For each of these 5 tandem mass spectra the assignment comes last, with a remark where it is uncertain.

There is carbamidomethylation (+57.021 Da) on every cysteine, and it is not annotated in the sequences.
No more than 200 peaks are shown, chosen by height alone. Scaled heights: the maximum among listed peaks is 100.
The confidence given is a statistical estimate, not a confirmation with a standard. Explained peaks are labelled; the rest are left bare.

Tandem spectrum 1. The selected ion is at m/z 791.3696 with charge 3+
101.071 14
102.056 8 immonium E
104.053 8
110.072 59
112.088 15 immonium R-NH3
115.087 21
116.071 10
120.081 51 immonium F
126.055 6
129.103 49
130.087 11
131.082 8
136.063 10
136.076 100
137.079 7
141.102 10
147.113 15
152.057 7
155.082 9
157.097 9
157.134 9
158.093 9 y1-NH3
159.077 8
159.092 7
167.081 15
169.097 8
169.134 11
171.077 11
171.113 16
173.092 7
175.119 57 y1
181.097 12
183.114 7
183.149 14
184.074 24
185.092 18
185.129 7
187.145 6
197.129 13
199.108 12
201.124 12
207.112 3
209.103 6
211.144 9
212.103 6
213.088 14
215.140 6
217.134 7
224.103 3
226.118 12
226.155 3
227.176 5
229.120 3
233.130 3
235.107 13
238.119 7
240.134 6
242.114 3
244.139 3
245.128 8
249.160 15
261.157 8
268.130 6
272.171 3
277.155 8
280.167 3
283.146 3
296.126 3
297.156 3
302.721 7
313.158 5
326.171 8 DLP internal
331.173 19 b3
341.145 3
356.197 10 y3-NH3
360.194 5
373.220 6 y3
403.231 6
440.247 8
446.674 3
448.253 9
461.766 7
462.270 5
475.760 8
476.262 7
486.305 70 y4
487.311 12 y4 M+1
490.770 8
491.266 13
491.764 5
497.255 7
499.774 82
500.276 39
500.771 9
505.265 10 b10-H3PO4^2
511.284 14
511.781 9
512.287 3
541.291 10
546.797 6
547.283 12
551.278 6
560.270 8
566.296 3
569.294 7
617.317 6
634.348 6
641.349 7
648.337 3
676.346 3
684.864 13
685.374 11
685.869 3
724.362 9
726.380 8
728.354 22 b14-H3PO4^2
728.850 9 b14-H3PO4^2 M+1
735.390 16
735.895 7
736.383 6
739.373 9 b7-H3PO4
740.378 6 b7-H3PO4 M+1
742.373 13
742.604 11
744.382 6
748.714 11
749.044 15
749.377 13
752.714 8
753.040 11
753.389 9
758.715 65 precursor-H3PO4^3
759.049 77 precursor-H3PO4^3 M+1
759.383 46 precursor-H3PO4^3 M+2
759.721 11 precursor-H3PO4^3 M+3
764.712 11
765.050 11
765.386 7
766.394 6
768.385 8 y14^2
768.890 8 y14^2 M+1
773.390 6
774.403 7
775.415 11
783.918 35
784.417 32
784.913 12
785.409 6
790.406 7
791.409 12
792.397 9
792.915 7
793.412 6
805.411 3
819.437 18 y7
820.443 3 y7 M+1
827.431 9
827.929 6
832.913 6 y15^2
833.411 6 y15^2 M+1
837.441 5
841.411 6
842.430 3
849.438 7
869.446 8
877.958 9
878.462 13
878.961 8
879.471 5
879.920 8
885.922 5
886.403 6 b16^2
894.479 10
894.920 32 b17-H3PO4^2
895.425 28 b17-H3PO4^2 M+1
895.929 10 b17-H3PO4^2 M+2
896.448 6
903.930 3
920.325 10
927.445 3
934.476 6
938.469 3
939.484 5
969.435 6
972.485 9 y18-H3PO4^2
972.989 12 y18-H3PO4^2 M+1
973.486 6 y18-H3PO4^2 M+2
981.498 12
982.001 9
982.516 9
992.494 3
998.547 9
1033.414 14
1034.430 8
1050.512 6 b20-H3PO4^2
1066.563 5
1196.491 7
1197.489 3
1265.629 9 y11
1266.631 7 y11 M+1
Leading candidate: SSRPS[+79.9663]LEGGRPSFDAFDLPTR (highly likely)
Modified residues: phosphorylation on S5
Molecular formula: C99H155N30O36P
Calculated mass: 2371.0958 Da
Explained intensity: 29%
From protein: non-specific serine/threonine protein kinase (stk-38, Q7SBC1)
Position in protein: 637-657
Neutral mass: 2371.087 Da
Order not shown by the fragments: S1-R3, P4-L6, G8-R10, P11-D14, A15-F16, P19-T20

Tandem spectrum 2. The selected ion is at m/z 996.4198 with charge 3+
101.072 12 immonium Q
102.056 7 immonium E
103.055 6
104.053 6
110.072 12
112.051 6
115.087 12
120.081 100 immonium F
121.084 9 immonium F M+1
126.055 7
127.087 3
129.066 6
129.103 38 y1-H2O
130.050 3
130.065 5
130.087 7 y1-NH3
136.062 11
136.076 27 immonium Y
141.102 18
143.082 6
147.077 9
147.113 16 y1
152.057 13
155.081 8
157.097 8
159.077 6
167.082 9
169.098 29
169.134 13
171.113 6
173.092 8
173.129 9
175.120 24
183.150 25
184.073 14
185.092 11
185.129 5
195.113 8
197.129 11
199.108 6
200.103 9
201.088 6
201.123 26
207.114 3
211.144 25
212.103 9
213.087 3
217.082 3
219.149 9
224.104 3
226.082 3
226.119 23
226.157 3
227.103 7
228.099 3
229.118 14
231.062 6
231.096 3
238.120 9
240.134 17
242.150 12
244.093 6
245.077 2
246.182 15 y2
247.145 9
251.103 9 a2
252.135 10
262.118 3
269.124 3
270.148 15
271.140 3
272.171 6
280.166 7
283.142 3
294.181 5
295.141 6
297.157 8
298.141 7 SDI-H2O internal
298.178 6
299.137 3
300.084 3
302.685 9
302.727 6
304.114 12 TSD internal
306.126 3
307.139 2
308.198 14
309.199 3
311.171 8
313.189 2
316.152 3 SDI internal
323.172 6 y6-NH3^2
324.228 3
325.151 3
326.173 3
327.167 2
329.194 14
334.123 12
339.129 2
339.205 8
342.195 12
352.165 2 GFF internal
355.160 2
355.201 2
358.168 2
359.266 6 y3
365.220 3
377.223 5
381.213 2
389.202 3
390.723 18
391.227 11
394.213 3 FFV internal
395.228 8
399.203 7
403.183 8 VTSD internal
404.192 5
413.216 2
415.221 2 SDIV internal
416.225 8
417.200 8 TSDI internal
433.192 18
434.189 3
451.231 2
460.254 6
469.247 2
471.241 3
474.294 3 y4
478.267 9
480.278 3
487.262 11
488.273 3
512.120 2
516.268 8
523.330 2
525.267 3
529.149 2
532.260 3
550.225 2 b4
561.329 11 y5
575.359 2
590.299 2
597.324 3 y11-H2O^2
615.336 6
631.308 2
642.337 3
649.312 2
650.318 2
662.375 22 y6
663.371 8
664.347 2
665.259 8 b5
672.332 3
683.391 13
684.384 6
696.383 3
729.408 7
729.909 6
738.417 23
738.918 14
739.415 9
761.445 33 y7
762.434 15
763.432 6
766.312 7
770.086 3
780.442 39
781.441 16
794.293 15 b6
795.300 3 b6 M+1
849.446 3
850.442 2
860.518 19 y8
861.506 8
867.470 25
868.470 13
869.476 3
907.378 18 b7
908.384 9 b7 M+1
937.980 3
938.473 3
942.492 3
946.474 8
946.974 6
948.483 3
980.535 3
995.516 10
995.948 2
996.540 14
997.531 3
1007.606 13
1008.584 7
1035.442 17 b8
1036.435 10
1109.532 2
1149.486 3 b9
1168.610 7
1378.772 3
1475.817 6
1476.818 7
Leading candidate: DYDRDELQNS[+79.9663]DDDDGFFVVTSDIVK (highly likely)
Modified residues: phosphorylation on S10
Molecular formula: C124H184N31O53P
Calculated mass: 2986.2393 Da
Explained intensity: 27%
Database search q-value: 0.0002
From protein: Chromodomain-helicase-DNA-binding protein 4 (crf7-1, Q7S7G9)
Position in protein: 274-298
Neutral mass: 2986.238 Da
Order not shown by the fragments: D1-R4, S10-F17

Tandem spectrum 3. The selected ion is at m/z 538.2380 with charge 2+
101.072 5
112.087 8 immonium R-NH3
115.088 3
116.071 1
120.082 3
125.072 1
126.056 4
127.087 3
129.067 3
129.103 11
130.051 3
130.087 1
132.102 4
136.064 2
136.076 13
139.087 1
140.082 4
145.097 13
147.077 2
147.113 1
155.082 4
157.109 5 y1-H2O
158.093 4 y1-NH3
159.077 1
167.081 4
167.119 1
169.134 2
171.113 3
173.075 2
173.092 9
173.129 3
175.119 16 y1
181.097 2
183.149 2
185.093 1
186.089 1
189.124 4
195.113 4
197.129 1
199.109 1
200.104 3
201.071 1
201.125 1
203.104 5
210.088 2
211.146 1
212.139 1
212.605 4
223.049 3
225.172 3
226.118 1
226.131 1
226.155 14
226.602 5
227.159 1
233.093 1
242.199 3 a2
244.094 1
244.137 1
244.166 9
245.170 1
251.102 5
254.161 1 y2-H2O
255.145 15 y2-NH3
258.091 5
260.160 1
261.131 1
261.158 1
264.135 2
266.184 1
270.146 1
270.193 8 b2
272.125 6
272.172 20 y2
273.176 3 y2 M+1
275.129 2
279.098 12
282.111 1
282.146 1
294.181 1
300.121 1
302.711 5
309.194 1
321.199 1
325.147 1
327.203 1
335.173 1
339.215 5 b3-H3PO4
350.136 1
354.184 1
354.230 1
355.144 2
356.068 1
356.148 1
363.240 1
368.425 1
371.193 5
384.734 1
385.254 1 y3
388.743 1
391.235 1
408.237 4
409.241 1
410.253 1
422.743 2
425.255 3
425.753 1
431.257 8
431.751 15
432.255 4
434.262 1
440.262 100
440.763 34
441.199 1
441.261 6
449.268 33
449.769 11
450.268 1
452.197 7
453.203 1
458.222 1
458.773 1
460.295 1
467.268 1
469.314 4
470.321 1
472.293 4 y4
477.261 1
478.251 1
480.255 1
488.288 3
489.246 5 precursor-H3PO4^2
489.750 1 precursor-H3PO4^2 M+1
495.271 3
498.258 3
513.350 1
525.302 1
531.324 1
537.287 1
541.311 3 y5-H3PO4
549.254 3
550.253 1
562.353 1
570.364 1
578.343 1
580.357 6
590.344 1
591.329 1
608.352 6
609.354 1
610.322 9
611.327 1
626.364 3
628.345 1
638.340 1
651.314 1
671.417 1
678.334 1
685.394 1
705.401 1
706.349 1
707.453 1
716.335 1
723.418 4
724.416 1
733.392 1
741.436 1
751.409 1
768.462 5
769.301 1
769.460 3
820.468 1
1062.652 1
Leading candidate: RIS[+79.9663]S[+79.9663]SLPR (more likely than not) / RIS[+79.9663]SS[+79.9663]LPR (less likely)
From protein: Alpha-1,6-mannosyltransferase subunit (NCU03055, Q7SCI8)
Position in protein: 74-81
Neutral mass: 1074.461 Da

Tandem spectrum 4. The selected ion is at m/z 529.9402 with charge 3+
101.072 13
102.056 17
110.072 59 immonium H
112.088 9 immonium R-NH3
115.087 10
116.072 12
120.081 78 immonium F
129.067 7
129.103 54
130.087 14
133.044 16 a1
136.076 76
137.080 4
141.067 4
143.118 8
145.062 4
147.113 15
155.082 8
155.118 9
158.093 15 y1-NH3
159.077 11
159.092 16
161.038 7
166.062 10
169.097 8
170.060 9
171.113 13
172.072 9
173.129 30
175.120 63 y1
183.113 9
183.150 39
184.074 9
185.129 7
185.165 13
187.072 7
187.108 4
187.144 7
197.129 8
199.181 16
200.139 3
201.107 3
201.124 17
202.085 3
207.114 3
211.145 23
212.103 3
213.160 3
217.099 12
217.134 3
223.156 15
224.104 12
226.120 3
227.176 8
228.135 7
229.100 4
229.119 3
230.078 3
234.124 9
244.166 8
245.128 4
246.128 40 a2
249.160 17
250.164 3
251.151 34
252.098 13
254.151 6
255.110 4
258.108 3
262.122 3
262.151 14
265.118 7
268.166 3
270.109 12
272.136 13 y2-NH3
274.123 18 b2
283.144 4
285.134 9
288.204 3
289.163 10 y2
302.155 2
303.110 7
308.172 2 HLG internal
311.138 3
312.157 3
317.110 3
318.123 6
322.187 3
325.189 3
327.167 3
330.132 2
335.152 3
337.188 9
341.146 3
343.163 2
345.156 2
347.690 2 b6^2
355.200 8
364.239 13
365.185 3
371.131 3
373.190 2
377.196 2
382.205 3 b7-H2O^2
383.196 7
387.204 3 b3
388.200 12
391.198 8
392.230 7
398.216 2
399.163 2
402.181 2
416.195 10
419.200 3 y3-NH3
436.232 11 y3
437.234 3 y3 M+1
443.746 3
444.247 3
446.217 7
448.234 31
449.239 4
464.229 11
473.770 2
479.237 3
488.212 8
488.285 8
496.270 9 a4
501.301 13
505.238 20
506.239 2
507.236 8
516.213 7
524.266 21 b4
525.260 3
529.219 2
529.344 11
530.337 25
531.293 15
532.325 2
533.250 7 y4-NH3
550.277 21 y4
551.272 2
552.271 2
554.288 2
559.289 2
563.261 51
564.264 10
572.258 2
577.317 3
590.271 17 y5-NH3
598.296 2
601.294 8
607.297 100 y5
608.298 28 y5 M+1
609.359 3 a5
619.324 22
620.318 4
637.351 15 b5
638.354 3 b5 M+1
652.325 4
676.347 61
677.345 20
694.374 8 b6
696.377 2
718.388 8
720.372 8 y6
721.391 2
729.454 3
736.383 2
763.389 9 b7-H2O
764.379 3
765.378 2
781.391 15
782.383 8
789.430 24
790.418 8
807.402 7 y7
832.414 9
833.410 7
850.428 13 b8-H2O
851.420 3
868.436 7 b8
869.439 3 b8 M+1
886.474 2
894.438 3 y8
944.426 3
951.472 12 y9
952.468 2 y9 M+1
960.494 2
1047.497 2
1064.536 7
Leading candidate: CILHLGSSIGNFNR (almost certain)
Modified residues: only the fixed ones
Molecular formula: C68H110N22O20S
Calculated mass: 1586.7987 Da
Explained intensity: 31%
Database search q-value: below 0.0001
From protein: Ergothioneine biosynthesis protein 1 (egt-1, Q7RX33)
Position in protein: 192-205
Neutral mass: 1586.799 Da
Order not shown by the fragments: C1-I2

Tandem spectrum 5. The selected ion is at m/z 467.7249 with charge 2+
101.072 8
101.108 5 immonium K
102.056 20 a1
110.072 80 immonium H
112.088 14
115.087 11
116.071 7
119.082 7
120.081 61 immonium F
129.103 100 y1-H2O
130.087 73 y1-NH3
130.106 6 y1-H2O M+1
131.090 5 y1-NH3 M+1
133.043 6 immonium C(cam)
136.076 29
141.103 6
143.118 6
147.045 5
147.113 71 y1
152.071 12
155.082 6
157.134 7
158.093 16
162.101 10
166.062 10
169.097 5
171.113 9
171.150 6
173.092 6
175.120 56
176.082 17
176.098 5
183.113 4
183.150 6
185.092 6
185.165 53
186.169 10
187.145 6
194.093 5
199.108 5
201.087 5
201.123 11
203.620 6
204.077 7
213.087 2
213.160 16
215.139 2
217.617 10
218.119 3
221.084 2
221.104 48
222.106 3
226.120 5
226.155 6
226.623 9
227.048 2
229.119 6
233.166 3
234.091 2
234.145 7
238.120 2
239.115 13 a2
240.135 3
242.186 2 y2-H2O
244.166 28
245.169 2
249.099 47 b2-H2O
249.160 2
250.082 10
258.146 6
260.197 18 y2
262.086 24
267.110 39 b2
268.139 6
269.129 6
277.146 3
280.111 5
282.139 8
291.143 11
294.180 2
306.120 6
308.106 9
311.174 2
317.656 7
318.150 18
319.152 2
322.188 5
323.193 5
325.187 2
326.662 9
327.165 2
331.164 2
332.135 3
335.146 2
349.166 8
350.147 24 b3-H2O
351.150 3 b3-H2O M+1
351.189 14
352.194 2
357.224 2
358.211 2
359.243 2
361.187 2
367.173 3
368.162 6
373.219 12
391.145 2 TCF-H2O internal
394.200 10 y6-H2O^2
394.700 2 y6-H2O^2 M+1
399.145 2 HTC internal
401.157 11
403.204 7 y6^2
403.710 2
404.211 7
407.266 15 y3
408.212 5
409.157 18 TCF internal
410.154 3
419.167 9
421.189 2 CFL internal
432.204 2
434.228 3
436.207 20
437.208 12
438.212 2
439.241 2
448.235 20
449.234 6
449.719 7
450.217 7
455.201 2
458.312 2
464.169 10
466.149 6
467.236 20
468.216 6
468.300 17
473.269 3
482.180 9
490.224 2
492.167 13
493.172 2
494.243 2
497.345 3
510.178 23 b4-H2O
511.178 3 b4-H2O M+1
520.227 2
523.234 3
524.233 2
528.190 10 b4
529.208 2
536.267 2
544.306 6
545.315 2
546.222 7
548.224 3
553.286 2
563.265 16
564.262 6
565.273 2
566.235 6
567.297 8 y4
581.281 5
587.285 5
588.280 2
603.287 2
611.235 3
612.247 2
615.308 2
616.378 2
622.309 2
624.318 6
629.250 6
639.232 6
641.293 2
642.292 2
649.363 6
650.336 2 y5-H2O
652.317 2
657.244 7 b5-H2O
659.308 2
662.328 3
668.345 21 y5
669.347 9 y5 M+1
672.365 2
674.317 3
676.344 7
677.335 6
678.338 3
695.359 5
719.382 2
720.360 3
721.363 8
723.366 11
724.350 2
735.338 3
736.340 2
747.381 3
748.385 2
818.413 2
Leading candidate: EHTCFLK (almost certain)
Modified residues: only the fixed ones
Molecular formula: C41H63N11O12S
Calculated mass: 933.4378 Da
Explained intensity: 38%
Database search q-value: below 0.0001
From protein: NADH:ubiquinone reductase (non-electrogenic) (nde-2, Q7S2Y9)
Position in protein: 238-244
Neutral mass: 933.435 Da
Order not shown by the fragments: none

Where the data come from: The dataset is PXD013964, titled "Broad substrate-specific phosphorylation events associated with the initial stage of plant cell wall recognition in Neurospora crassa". Taxon: Neurospora crassa. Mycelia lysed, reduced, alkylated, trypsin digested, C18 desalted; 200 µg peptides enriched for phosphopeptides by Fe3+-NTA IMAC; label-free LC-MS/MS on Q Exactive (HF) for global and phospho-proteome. Digestion was done with trypsin.